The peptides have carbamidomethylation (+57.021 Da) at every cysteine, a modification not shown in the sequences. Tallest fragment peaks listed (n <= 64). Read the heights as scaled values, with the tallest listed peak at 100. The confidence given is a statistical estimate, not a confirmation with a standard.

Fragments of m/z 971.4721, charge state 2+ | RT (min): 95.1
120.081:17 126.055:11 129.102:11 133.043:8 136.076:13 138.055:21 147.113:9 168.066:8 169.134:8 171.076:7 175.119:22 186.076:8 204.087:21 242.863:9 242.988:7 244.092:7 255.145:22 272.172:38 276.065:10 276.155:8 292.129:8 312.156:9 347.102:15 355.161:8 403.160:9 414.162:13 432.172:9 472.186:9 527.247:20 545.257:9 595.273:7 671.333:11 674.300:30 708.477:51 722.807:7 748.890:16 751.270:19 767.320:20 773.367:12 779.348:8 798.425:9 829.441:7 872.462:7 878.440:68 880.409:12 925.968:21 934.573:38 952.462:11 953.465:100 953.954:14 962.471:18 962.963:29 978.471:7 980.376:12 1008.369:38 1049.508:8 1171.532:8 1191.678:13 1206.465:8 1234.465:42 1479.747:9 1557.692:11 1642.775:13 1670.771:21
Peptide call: GECVPGEQEPEPILIPR with a sodium ion in place of a proton (+21.982 Da); the site is not settled (90%)
Protein match: Protein AMBP (AMBP, P02760)
Peaks accounted for:
133.043 → immonium C(cam)
175.119 → y1
255.145 → y2-NH3
272.172 → y2
347.102 → b3
355.161 → int QEP
708.477 → y6
748.890 → y13^2
751.270 → b7
798.425 → y14^2
878.440 → y15^2
934.573 → y8
962.471 → parent-H2O^2
962.963 → parent-NH3^2
980.376 → a9
1008.369 → b9
1191.678 → y10
1206.465 → a11
1234.465 → b11
1479.747 → y13-NH3
1557.692 → b14
1642.775 → a15
1670.771 → b15

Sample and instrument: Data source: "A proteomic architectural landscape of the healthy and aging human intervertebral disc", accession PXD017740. Sampled organism(s): Homo sapiens. The sample: material: intervertebral disc; extract: 4M guanidine hydrochloride extract, tryptic peptides; fraction: high pH reversed-phase fraction 2. Protease used: trypsin. Precursors were fragmented using HCD; instrument: Orbitrap Fusion Lumos.